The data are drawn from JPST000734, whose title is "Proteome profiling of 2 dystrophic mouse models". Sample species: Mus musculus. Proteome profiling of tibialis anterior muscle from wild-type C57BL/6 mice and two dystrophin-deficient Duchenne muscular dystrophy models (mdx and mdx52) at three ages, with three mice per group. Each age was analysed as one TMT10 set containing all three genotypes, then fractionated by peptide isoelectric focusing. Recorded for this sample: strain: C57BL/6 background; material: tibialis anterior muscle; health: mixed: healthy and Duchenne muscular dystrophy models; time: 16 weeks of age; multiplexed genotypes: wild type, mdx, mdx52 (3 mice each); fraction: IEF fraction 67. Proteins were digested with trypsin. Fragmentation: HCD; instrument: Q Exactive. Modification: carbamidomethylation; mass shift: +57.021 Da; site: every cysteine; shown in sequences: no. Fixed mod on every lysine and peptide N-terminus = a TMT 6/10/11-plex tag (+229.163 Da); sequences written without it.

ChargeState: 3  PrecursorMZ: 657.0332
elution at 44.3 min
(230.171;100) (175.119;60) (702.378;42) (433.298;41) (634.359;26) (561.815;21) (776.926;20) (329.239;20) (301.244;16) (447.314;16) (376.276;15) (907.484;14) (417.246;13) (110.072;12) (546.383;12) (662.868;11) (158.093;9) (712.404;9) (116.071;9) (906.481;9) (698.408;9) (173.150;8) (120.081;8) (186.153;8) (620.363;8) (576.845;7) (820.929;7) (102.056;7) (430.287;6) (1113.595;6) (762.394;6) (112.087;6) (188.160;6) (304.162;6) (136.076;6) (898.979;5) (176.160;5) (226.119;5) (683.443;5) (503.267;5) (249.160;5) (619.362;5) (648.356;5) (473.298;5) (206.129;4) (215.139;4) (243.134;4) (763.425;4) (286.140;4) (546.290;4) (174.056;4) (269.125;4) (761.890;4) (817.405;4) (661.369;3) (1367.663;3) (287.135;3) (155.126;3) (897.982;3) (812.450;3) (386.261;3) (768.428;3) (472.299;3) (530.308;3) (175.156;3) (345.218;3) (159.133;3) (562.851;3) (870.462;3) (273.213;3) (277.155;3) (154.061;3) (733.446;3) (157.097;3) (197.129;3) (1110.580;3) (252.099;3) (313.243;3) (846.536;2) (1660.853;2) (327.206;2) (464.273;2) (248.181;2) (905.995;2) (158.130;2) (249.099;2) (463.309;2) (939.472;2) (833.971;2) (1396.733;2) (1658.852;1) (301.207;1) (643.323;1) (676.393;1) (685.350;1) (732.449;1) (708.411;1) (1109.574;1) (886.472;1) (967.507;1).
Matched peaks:
* 175.12 = y1
* 304.16 = y2
* 417.25 = y3
* 546.29 = y4
* 702.38 = y6
* 817.41 = y7
* 661.37 = y9++
* 820.93 = y11++
* 329.24 = b1
* 430.29 = b2
* 648.36 = b3
* 576.85 = b5++
* 634.36 = b6++
* 662.87 = b7++
* 712.40 = b8++
* 776.93 = b9++
* 897.98 = b11++
* 158.09 = y1-NH3
* 287.14 = y2-NH3
* 685.35 = y6-NH3
* 761.89 = y10-NH3++
* 301.24 = a1
* 620.36 = a3
* 286.14 = internal GVE
* 102.06 = immonium E
* 112.09 = immonium R-NH3
* 120.08 = immonium F
* 230.17 = cleaved tag
* 762.39 = y10-NH3++ 13C
Likeliest peptide: VTW[Dioxidation]FKDGVEIER
Estimated probability: 90%
Lower-ranked matches: n/a
Monoisotopic mass: 1968.0722 Da; Error: +2.8 ppm; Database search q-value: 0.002; Protein: Titin (Ttn, A2ASS6); Taxon: Mus musculus; Precursor neutral mass: 1968.078 Da